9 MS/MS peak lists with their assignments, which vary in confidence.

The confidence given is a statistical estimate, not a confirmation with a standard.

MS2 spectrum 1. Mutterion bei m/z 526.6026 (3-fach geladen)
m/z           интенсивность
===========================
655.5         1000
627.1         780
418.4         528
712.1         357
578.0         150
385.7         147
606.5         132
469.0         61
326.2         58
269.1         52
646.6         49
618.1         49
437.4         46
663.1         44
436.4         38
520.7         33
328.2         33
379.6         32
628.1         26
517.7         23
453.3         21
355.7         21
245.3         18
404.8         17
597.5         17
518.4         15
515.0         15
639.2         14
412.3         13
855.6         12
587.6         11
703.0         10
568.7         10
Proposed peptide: SYYKIDTAFATAAR (0.85)
Chemical formula: C72H108N18O22
Assignments: 328.2 -> b5++, 385.7 -> b6++, 418.4 -> y4, 436.4 -> b7++, 453.3 -> y9-H2O++, 520.7 -> parent-H2O+++, 655.5 -> b5 or y12-H2O++

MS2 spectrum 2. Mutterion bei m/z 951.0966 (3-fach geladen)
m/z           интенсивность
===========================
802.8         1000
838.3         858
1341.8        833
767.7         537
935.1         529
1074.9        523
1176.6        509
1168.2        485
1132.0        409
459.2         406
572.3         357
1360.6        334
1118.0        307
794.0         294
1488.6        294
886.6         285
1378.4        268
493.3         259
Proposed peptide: LLS[+79.9663]VDQEGGGPSAAELAAADSELLDDDL (0.30); LLSVDQEGGGPS[+79.9663]AAELAAADSELLDDDL (0.25)
Assignments for the leading candidate: 493.3 -> b4, 794.0 -> b16-H2O++, 802.8 -> b16++, 838.3 -> b17++, 1074.9 -> b22++, 1132.0 -> b23++, 1176.6 -> y11, 1360.6 -> y13

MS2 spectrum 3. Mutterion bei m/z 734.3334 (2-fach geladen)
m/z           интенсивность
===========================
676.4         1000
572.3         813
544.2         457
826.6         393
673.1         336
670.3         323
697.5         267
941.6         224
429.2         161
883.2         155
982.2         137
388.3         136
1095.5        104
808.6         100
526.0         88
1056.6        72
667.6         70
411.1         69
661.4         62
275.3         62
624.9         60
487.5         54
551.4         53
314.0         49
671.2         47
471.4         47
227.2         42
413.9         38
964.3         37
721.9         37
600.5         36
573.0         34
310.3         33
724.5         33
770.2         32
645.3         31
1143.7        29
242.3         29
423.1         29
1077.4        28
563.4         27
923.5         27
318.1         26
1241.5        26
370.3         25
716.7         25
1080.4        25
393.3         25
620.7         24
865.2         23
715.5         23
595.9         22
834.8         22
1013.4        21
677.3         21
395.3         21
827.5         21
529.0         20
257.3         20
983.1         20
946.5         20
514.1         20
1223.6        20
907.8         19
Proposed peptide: [+42.0106]-S[+79.9663]DSDDEPLVLKK (0.90); [+42.0106]-SDS[+79.9663]DDEPLVLKK (0.10)
Chemical formula: C59H99N14O27P
Assignments for the leading candidate: 227.2 -> b2-H3PO4, 257.3 -> y2-H2O, 275.3 -> y2, 314.0 -> b3-H3PO4, 370.3 -> y3-H2O, 388.3 -> y3, 413.9 -> y7++, 429.2 -> b4-H3PO4, 471.4 -> y8++, 487.5 -> y4, 529.0 -> y9++, 544.2 -> b5-H3PO4, 572.3 -> y10++, 600.5 -> y5, 673.1 -> b6-H3PO4, 697.5 -> y6, 770.2 -> b7-H3PO4, 808.6 -> y7-H2O, 826.6 -> y7, 827.5 -> y7 M+1, 883.2 -> b8-H3PO4, 923.5 -> y8-H2O, 941.6 -> y8, 1056.6 -> y9, 1080.4 -> b9, 1095.5 -> b10-H3PO4, 1143.7 -> y10, 1223.6 -> b11-H3PO4

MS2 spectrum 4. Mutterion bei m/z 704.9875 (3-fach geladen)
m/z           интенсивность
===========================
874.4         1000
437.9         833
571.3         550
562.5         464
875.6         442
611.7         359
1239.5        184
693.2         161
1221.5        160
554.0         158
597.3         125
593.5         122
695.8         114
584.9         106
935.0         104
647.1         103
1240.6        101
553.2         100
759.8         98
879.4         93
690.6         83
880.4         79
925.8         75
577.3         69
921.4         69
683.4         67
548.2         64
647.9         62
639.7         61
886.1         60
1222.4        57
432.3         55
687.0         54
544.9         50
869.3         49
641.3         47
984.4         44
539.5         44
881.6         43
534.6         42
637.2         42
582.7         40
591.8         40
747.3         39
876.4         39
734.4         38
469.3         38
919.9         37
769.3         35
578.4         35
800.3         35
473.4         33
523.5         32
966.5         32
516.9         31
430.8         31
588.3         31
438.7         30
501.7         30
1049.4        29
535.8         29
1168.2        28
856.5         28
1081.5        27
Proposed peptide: DGS[+79.9663]SSHLDSDSAPSIFAIVK (0.45); DGSS[+79.9663]SHLDSDSAPSIFAIVK (0.30); DGSSS[+79.9663]HLDSDSAPSIFAIVK (0.25)
Assignments for the leading candidate: 437.9 -> y8++, 516.9 -> y10++, 535.8 -> b11-H3PO4++, 553.2 -> b6-H3PO4, 571.3 -> b12-H3PO4++, 584.9 -> b11++, 690.6 -> y6, 874.4 -> y8, 875.6 -> y8 M+1, 879.4 -> b8, 966.5 -> b9, 1081.5 -> b10, 1221.5 -> b12-H2O, 1222.4 -> b12-H2O M+1, 1239.5 -> b12, 1240.6 -> b12 M+1

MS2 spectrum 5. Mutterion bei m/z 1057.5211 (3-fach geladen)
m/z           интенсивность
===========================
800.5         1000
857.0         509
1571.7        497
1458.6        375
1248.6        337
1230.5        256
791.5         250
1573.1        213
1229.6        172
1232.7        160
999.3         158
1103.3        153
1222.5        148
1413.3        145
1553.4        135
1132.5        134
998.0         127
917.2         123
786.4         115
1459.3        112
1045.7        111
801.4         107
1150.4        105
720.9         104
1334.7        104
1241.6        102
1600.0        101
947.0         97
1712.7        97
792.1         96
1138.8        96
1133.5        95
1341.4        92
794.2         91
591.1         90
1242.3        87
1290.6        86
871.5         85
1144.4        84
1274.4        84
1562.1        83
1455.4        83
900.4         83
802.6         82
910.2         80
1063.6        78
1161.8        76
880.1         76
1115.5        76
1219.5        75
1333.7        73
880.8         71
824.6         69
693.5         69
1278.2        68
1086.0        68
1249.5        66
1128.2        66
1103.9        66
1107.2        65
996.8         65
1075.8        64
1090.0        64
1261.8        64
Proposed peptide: VTQQSALS[+79.9663]SVS[+79.9663]PLLPLEENTLIVSELDK (0.25); VTQQS[+79.9663]ALSSVS[+79.9663]PLLPLEENTLIVSELDK (0.15); VTQQSALS[+79.9663]S[+79.9663]VSPLLPLEENTLIVSELDK (0.15); VTQQSALSS[+79.9663]VS[+79.9663]PLLPLEENTLIVSELDK (0.05)
Assignments for the leading candidate: 591.1 -> y5, 791.5 -> y14-H2O++, 800.5 -> y14++, 857.0 -> y15++, 947.0 -> b17-H2O++, 996.8 -> y18-H3PO4++, 1045.7 -> y18++, 1063.6 -> b10-H2O, 1086.0 -> y19-H2O++, 1090.0 -> y20-H3PO4++, 1128.2 -> b20++, 1138.8 -> y20++, 1150.4 -> b11-H3PO4, 1222.5 -> y21++, 1229.6 -> y22-H3PO4++, 1230.5 -> b11-H2O, 1248.6 -> b11, 1249.5 -> b11 M+1, 1290.6 -> b23++, 1455.4 -> b26++, 1458.6 -> b13, 1571.7 -> b14, 1600.0 -> y14, 1712.7 -> y15

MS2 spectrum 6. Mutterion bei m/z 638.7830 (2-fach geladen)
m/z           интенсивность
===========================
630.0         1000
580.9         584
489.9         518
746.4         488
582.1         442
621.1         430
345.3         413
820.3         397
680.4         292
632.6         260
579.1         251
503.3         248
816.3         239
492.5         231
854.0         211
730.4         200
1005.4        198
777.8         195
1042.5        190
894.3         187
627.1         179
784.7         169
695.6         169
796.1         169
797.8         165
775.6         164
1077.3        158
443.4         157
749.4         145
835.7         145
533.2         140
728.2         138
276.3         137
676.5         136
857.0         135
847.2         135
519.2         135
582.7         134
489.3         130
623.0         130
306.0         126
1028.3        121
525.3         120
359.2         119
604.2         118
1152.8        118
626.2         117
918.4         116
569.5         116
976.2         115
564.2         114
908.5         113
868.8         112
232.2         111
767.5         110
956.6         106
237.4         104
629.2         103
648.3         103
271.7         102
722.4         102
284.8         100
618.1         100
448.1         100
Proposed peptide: ISASAS[+79.9663]STM[+15.9949]LGR (0.95)
Chemical formula: C47H86N15O22PS
Assignments: 232.2 -> y2, 345.3 -> y3, 359.2 -> b4, 489.9 -> y10-H3PO4++, 492.5 -> y4, 503.3 -> y9++, 630.0 -> parent-H2O++, 680.4 -> y6, 749.4 -> y7-H3PO4, 820.3 -> y8-H3PO4, 847.2 -> y7, 918.4 -> y8, 1005.4 -> y9

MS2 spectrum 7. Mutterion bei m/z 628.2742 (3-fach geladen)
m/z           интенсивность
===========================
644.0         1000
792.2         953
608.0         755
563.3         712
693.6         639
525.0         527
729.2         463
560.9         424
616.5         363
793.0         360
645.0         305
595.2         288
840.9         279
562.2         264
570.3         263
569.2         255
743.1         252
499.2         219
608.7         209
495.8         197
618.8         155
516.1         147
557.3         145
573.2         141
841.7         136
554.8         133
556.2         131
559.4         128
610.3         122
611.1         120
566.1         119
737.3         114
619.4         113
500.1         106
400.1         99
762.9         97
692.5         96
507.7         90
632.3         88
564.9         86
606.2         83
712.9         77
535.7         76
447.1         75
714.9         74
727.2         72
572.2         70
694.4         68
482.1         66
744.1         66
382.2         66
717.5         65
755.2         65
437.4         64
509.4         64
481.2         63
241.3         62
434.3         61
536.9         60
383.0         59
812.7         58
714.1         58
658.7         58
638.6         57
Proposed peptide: TTGS[+79.9663]AVAS[+79.9663]PTTGYRPTR (0.50); TTGS[+79.9663]AVASPT[+79.9663]TGYRPTR (0.15); TTGS[+79.9663]AVASPTTGYRPT[+79.9663]R (0.15); TTGS[+79.9663]AVASPTT[+79.9663]GYRPTR (0.10)
Assignments for the leading candidate: 400.1 -> b5-H3PO4 or y10-H2O+++, 499.2 -> b6-H3PO4, 525.0 -> y9++, 560.9 -> y15+++, 569.2 -> a6, 570.3 -> b7-H3PO4, 608.0 -> y10++, 644.0 -> y11++, 692.5 -> y5, 693.6 -> y12++, 729.2 -> y13++, 737.3 -> b8-H3PO4, 792.2 -> y15-H3PO4++, 840.9 -> y15++

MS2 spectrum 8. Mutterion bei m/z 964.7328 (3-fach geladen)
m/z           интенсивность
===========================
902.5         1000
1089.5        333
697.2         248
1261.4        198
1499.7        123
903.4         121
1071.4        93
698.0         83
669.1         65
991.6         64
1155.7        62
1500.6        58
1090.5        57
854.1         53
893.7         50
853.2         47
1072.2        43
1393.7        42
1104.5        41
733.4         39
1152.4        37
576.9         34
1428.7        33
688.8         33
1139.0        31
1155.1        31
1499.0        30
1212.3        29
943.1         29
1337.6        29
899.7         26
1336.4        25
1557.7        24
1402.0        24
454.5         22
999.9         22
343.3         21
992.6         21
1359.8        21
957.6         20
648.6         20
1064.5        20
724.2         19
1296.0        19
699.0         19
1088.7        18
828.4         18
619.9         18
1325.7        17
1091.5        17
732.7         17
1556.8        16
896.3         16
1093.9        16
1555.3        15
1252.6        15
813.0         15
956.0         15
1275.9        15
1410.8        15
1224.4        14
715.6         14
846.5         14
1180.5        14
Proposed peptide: SVGGAPDS[+79.9663]PQLPGGGAAGPSPEWDDS[+79.9663]PAR (0.75); SVGGAPDS[+79.9663]PQLPGGGAAGPS[+79.9663]PEWDDSPAR (0.15)
Assignments for the leading candidate: 343.3 -> y3, 576.9 -> y9++, 648.6 -> y12-H3PO4++, 697.2 -> y12++, 828.4 -> y7-H3PO4, 902.5 -> y18++, 991.6 -> b11-H3PO4, 992.6 -> b11-H3PO4 M+1, 1071.4 -> y21++ or b11-H2O, 1089.5 -> b11, 1090.5 -> b11 M+1, 1152.4 -> y9, 1155.1 -> y22++, 1261.4 -> y24++, 1336.4 -> y11, 1428.7 -> b16, 1499.7 -> b17, 1500.6 -> b17 M+1, 1556.8 -> b18

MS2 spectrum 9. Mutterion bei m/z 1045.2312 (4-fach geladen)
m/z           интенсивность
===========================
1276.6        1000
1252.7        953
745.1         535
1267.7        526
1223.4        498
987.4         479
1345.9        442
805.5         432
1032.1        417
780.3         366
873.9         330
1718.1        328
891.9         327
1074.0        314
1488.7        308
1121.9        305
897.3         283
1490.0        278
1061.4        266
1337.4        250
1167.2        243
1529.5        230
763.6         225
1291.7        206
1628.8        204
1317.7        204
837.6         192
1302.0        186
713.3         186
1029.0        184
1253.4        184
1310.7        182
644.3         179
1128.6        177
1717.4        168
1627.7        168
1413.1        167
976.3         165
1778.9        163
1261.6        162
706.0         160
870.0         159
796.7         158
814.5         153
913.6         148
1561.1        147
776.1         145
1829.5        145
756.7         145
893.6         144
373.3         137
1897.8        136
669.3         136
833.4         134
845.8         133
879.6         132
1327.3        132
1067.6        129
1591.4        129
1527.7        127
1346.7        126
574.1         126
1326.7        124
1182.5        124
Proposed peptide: S[+79.9663]M[+15.9949]SLQVSNPADQATTPEPEPEVDVAPTPTIAEVDAAFEK (0.30); SM[+15.9949]S[+79.9663]LQVSNPADQATTPEPEPEVDVAPTPTIAEVDAAFEK (0.15); SM[+15.9949]SLQVS[+79.9663]NPADQATTPEPEPEVDVAPTPTIAEVDAAFEK (0.10)
Assignments for the leading candidate: 644.3 -> b6-H3PO4, 713.3 -> b13++, 745.1 -> y14++, 780.3 -> y15++, 1128.6 -> b11-H3PO4, 1317.7 -> y25-H2O++, 1326.7 -> y25++, 1337.4 -> b12-NH3, 1345.9 -> b25++, 1413.1 -> y27++, 1488.7 -> y14, 1591.4 -> b30-H2O++, 1627.7 -> b15, 1628.8 -> b15 M+1, 1829.5 -> b36-H3PO4++

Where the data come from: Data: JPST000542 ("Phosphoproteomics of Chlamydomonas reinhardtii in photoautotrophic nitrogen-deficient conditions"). The digestion used trypsin. Acquired on LTQ Orbitrap. Fragments were measured at unit resolution, so match them within 0.5 m/z.